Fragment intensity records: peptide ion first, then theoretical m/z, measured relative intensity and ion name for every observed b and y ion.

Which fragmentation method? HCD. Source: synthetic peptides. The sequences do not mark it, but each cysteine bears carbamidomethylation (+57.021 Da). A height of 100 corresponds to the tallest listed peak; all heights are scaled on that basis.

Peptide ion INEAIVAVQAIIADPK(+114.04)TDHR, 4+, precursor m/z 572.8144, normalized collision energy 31
175.119 ... 10 = y1
228.134 ... 29 = b2
312.178 ... 44 = y2
357.177 ... 9 = b3
389.535 ... 3 = y9³⁺
427.205 ... 4 = y3
428.214 ... 38 = b4
434.225 ... 100 = y6²⁺
491.739 ... 26 = y7²⁺
527.257 ... 66 = y8²⁺
528.253 ... 21 = y4
541.298 ... 21 = b5
550.297 ... 12 = y14³⁺
583.799 ... 88 = y9²⁺
640.341 ... 68 = y10²⁺
675.860 ... 76 = y11²⁺
711.404 ... 51 = b7
739.889 ... 34 = y12²⁺
770.390 ... 27 = y5
789.423 ... 12 = y13²⁺
810.472 ... 8 = b8
824.942 ... 8 = y14²⁺
867.443 ... 66 = y6
874.476 ... 8 = y15²⁺
982.470 ... 27 = y7
1009.568 ... 6 = b10
1053.507 ... 31 = y8
1166.591 ... 14 = y9

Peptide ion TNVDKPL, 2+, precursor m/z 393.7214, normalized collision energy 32
132.102 ... 3 = y1
216.098 ... 35 = b2
229.155 ... 100 = y2
343.198 ... 5 = y6²⁺
357.250 ... 17 = y3
472.277 ... 21 = y4
571.345 ... 9 = y5
685.388 ... 4 = y6

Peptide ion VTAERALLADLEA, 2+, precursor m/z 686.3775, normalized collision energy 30
201.123 ... 31 = b2
219.098 ... 17 = y2
272.160 ... 1 = b3
332.182 ... 7 = y3
371.216 ... 2 = b7²⁺
401.203 ... 3 = b4
427.758 ... 10 = b8²⁺
447.209 ... 2 = y4
463.277 ... 4 = b9²⁺
518.246 ... 2 = y5
520.790 ... 45 = b10²⁺
557.304 ... 4 = b5
577.332 ... 3 = b11²⁺
628.341 ... 5 = b6
631.330 ... 1 = y6
641.854 ... 2 = b12²⁺
741.425 ... 25 = b7
854.509 ... 30 = b8
925.547 ... 27 = b9
1040.573 ... 100 = b10
1153.658 ... 34 = b11
1171.632 ... 3 = y11
1272.679 ... 1 = y12

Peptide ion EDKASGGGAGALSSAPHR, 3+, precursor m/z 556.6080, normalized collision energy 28
175.119 ... 8 = y1
205.119 ... 7 = y3²⁺
240.638 ... 1 = y4²⁺
284.154 ... 3 = y5²⁺
312.178 ... 1 = y2
327.670 ... 14 = y6²⁺
351.656 ... 1 = b8²⁺
373.172 ... 4 = b3
384.212 ... 13 = y7²⁺
387.175 ... 3 = b9²⁺
409.231 ... 35 = y3
415.686 ... 15 = b10²⁺
419.730 ... 3 = y8²⁺
444.209 ... 2 = b4
448.241 ... 5 = y9²⁺
451.204 ... 18 = b11²⁺
480.268 ... 18 = y4
507.746 ... 6 = b12²⁺
512.270 ... 1 = y11²⁺
531.241 ... 3 = b5
551.262 ... 7 = b13²⁺
567.300 ... 43 = y5
569.292 ... 2 = y13²⁺
594.778 ... 1 = b14²⁺
612.808 ... 5 = y14²⁺
630.297 ... 2 = b15²⁺
645.284 ... 1 = b7
648.326 ... 5 = y15²⁺
654.332 ... 100 = y6
702.305 ... 4 = b8
712.374 ... 2 = y16²⁺
747.353 ... 2 = b17²⁺
767.416 ... 29 = y7
773.342 ... 5 = b9
830.364 ... 17 = b10
838.453 ... 3 = y8
895.474 ... 6 = y9
901.401 ... 36 = b11
1014.485 ... 5 = b12

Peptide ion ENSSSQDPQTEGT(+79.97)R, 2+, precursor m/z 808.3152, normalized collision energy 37
175.119 ... 30 = y1
244.093 ... 40 = b2
331.125 ... 37 = b3
418.157 ... 12 = b4
643.245 ... 12 = y5
868.356 ... 100 = y7
983.383 ... 24 = y8
1198.474 ... 12 = y10